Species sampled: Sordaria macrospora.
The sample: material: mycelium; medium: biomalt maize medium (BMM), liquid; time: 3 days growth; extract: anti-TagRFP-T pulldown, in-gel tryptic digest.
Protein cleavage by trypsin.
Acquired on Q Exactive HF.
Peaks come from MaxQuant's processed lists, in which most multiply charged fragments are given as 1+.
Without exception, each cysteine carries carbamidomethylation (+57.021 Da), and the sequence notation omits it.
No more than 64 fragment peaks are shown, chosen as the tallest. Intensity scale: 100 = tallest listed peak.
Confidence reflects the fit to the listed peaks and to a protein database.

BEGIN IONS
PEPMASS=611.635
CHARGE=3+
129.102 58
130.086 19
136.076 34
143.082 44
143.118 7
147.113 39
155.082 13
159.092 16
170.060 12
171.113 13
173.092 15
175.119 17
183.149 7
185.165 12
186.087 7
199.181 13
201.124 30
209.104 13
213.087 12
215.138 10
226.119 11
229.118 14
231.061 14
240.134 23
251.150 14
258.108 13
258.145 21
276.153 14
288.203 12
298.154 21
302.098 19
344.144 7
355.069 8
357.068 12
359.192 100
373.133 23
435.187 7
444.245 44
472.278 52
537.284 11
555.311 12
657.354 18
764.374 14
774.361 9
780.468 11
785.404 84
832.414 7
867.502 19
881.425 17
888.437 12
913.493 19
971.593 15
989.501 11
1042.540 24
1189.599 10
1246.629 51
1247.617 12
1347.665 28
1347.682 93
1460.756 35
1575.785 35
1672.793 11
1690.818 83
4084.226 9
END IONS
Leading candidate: AADDITGFEKPTDLPDK
Probability correct: 99%
PTMs: none
Formula: C80H125N19O30
Calculated monoisotopic mass: 1831.8840 Da
Intensity explained: 66%
Protein match: Uncharacterized protein (SMACR_05433, A0A8S8ZI27)
Order not fixed by the main ion series: P11-D13, P15-D16
Peak annotations: {"y1-H2O": 129.10, "y1-NH3": 130.09, "b2": 143.08, "y1": 147.11, "internal DI-CO": 201.12, "internal PD": 213.09, "internal IT": 215.14, "internal DI": 229.12, "internal DD": 231.06, "internal EK-H2O": 240.13, "b3": 258.11, "internal EK": 258.15, "internal ADD": 302.10, "internal DDI": 344.14, "y3": 359.19, "b4": 373.13, "internal TGFE": 435.19, "y4": 472.28, "y7": 785.40, "y16^2+": 881.43, "y8": 913.49, "y9": 1042.54, "y10": 1189.60, "y11": 1246.63, "y12": 1347.68, "y13": 1460.76, "y14": 1575.79, "y15-H2O": 1672.79, "y15": 1690.82}